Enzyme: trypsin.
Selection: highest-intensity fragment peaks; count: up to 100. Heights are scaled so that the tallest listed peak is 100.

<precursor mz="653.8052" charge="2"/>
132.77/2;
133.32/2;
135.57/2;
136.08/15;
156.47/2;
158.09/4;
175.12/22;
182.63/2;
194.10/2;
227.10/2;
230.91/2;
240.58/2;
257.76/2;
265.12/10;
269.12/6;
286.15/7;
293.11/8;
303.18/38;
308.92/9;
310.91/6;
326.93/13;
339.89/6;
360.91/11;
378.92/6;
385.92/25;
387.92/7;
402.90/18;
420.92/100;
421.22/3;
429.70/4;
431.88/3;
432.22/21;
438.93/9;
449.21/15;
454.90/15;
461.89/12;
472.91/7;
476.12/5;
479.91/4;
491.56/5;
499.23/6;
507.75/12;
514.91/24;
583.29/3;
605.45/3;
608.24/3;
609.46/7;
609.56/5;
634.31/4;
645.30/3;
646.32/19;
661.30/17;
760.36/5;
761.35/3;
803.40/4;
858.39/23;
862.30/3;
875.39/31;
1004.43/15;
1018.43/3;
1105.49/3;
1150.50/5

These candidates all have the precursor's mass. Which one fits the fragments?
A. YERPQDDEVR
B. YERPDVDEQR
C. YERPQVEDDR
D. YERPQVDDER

B
Match counts for b and y ions: 7 for A, 14 for B, 7 for C and 7 for D.

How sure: 99%
Annotated peaks: 136.08 is Imm-Y, 158.09 is y1-NH3, 175.12 is y1, 265.12 is a2, 286.15 is y2-NH3, 293.11 is b2, 303.18 is y2, 421.22 is a3, 429.70 is y7^2, 432.22 is y3, 449.21 is b3, 499.23 is y8-NH3^2, 507.75 is y8^2, 646.32 is y5, 661.30 is b5, 760.36 is b6, 761.35 is y6, 858.39 is y7, 875.39 is b7, 1004.43 is b8